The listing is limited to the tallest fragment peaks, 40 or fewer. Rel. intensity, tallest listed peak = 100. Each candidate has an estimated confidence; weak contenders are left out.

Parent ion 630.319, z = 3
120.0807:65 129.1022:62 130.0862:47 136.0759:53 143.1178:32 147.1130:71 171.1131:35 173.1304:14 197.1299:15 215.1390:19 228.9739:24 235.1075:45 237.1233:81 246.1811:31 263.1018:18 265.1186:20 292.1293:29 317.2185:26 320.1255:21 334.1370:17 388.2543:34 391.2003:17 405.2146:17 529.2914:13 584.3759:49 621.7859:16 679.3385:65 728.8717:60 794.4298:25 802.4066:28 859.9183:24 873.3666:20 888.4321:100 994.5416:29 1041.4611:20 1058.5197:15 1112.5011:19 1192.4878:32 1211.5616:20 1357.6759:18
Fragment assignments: y1 147.1130, y2 246.1811, y3 317.2185, y4 388.2543, y6 584.3759, y10^2 529.2914, y13 1357.6759, y13^2 679.3385, y14^2 728.8717, y15^2 802.4066, y16^2 859.9183, y17^2 888.4321, b2 171.1131, y1-H2O 129.1022, y1-NH3 130.0862, a2 143.1178, PV internal 197.1299, N[Deamidated]F-CO internal 235.1075, N[Deamidated]F internal 263.1018, GN[Deamidated]F internal 320.1255, Imm-F 120.0807
Sequences that fit: {"IGN[Deamidated]FVANDSDRDPVAAVK": "99%"}
Elemental formula: C81H129N23O29 | Backbone bonds with an ion: 11 of 17 | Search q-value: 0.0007 | Measured neutral mass: 1887.935 Da

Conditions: The sample: organism: Metallosphaera javensis; material: whole cells; treatment: none (host monoculture). Enzymatic digestion was performed using trypsin. Note that the data were acquired on Orbitrap Exploris 480 with HCD fragmentation.